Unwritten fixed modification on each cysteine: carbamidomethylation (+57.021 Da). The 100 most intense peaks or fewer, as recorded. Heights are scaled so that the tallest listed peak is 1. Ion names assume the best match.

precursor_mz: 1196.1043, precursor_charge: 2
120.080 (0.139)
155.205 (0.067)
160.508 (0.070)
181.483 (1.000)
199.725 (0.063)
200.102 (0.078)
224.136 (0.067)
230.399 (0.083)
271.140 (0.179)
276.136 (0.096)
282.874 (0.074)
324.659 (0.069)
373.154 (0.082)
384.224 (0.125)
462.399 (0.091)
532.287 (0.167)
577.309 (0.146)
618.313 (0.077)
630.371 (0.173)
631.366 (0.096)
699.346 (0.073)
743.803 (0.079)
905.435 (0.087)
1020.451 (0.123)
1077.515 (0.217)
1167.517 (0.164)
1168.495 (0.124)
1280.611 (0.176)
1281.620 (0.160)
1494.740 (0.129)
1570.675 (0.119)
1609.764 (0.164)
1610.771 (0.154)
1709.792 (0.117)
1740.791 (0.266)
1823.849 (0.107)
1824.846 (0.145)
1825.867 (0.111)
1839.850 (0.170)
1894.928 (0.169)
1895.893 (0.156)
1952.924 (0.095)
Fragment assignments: 630.371 is y5; 905.435 is y7; 1020.451 is y8; 1167.517 is y9; 1280.611 is y10; 1494.740 is y12; 1609.764 is y13; 1823.849 is y15; 1894.928 is y16; 200.102 is b2; 271.140 is b3; 384.224 is b4; 120.080 is imm(F); 1281.620 is y10 M+1; 1610.771 is y13 M+1; 1824.846 is y15 M+1
Likeliest peptide: AQALLADVDTLLFDCDGVLWR, 0.99
Chemical formula: C107H167N27O33S
Calculated mass: 2390.1940 Da
Precursor error: +0.0 ppm
Explained intensity: 38%
Backbone bonds with an ion: 12 of 20
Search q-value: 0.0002
From protein: Glycerol-3-phosphate phosphatase (PGP, A6NDG6)
Protein positions: 21-41
Measured neutral mass: 2390.194 Da
Stretches of unproven order: A1-Q2, D7-V8, T10-L11, C15-D16, G17-R21

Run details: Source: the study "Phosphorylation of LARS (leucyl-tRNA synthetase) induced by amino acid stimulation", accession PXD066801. The sample derives from Homo sapiens. Recorded for this sample: strain: HEK293T; material: cells; genotype: overexpression of FLAG-tagged LARS; extract: anti-FLAG affinity purification, in-gel digest of LARS band. Enzymatic digestion was performed using trypsin. Data were collected on Orbitrap Eclipse.